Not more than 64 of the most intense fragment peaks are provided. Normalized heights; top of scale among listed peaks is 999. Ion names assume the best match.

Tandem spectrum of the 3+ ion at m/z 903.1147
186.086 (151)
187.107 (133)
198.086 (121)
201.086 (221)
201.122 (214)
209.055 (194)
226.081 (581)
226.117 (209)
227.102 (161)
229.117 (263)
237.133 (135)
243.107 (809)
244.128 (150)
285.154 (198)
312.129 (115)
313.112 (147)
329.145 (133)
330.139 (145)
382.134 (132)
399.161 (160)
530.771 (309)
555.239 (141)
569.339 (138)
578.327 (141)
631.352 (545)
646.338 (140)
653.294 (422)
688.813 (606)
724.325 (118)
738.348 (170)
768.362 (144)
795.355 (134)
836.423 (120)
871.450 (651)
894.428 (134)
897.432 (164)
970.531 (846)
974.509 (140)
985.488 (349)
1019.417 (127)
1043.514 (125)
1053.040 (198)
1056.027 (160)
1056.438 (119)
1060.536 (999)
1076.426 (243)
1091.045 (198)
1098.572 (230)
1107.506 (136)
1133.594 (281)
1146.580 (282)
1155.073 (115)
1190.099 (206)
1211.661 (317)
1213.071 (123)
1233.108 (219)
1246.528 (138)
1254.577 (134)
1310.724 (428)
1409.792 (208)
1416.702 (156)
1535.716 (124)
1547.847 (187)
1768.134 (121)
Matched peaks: y6 at 646.338; y8 +PQ at 871.450; y9 +N at 985.488; y10 +I at 1098.572; y11 +L at 1211.661; y12 +V at 1310.724; y13 +V at 1409.792; y20 2+ at 1053.040; y23 2+ +SSW at 1233.108; b2 +NQ at 243.107; b3 +S at 330.139; y2-NH3 at 201.122; b2-NH3 at 226.081; b3-H2O at 312.129; b3-NH3 at 313.112; b4-H2O at 399.161; precursor-NH3 3+ at 897.432; int QAE at 329.145; int PQAEE at 555.239
Match: NQSSWASGEDVHVVLINPQAEEVAK (confidence 90%)
Molecular formula: C117H183N33O41
Precursor mass error: -1.0 ppm
Bonds covered: 10 of 24
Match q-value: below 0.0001
Protein match: Lamin B1 (LMNB1, A0A671VN47)
Location: 518-542
Measured neutral mass: 2706.322 Da
Stretches of unproven order: N1-Q2, S4-W5, A6-H12, P18-Q19, A20-K25

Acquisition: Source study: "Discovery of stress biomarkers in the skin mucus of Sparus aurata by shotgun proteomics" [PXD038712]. Source species: Sparus aurata. Sample details: material: skin mucus; treatment: hypoxia. Enzyme: trypsin. Run on Q Exactive.